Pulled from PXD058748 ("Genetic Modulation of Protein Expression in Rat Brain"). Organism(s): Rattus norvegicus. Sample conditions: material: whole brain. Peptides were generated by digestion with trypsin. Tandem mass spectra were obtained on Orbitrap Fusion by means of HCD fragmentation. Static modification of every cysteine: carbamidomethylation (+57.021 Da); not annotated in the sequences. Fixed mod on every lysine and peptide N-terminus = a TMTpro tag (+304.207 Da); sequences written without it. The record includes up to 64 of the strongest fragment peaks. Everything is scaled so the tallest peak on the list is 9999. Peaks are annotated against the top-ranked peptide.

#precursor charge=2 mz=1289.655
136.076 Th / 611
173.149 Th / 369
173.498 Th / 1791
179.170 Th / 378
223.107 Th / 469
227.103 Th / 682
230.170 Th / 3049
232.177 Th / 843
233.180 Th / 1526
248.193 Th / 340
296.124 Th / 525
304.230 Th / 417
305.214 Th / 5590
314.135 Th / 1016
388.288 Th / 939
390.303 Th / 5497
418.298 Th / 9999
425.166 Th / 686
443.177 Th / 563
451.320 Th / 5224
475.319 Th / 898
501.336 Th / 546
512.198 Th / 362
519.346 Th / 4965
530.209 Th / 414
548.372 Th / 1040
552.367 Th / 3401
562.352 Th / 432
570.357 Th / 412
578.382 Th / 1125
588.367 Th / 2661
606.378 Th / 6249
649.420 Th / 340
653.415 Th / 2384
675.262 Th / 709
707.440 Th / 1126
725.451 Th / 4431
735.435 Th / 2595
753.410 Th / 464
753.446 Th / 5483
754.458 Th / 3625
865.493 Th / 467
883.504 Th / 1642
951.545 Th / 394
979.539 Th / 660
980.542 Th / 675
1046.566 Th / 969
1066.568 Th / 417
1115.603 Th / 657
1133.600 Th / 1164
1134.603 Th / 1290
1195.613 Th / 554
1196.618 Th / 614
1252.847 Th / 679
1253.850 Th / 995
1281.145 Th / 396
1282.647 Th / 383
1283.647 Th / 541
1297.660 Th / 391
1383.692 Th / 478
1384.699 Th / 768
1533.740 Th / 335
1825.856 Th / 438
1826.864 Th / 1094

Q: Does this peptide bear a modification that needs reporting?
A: No.

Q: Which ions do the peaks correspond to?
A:
mz,ion
451.32,y1
552.37,y2
653.42,y3
754.46,y4
883.50,y5
1046.57,y6
1133.60,y7
1383.69,y9
1825.86,y13
418.30,b1
519.35,b2
606.38,b3
753.45,b4
979.54,b6
1066.57,b7
1195.61,b8
1282.65,b9
865.49,y5-H2O
501.34,b2-H2O
588.37,b3-H2O
735.44,b4-H2O
390.30,a1
578.38,a3
725.45,a4
951.55,a6
1281.15,precursor-NH3^2
227.10,internal PE
296.12,internal PES-H2O
314.14,internal PES
443.18,internal PESE
530.21,internal PESES
136.08,Y immonium
305.21,cleaved tag
980.54,b6 M+1
1134.60,y7 M+1
1196.62,b8 M+1
1283.65,b9 M+1
1384.70,y9 M+1

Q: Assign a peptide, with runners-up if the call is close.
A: ITSFPESESYSYETTTK [99%]

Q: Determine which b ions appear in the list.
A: b1, b2, b3, b4, b6, b7, b8 and b9.

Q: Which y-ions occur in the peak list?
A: y1, y2, y3, y4, y5, y6, y7, y9 and y13.

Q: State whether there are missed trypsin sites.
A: Missed sites: 0.